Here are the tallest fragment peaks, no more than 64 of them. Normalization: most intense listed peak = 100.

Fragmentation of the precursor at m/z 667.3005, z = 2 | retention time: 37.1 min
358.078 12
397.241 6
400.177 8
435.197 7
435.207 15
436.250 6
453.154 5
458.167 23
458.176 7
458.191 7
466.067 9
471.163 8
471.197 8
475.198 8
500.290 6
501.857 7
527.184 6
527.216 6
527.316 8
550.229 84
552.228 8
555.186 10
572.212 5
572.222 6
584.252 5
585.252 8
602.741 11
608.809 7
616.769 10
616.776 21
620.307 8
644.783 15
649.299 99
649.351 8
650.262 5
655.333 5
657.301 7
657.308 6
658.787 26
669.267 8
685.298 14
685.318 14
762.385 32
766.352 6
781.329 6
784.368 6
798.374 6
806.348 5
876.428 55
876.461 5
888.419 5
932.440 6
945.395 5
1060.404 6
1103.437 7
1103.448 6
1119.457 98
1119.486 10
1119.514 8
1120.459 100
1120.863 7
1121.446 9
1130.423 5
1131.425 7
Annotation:
435.207 y3
550.229 y4
649.299 y5
762.385 y6
876.428 y7
1119.457 y8
616.776 y9^2
458.167 b3
572.212 b4
685.298 b5
784.368 b6
555.186 b4-17
766.352 b6-18
657.301 a5
658.787 precursor-17^2
358.078 internal Y[+79.9663]N
471.163 internal IY[+79.9663]N
584.252 internal IY[+79.9663]NL
1120.459 y8 isotope
Sequence: TIY[+79.9663]NLVDMER (0.99)
Mods: phosphorylation on Y3
Calculated monoisotopic mass: 1332.5785 Da
Precursor mass error: +6.0 ppm
Backbone bonds with an ion: 7 of 9
Protein match: Integrator complex subunit 13 (INTS13, Q9NVM9)
Position in protein: 497-506
Organism: Homo sapiens
Neutral mass: 1332.586 Da
Residues whose order the peaks leave open: M8-R10

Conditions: The sample was sourced from Homo sapiens. Conditions of this sample: strain: HEK293T; material: cell lysate; extract: TiO2 phosphopeptide enrichment. Cleaved with trypsin.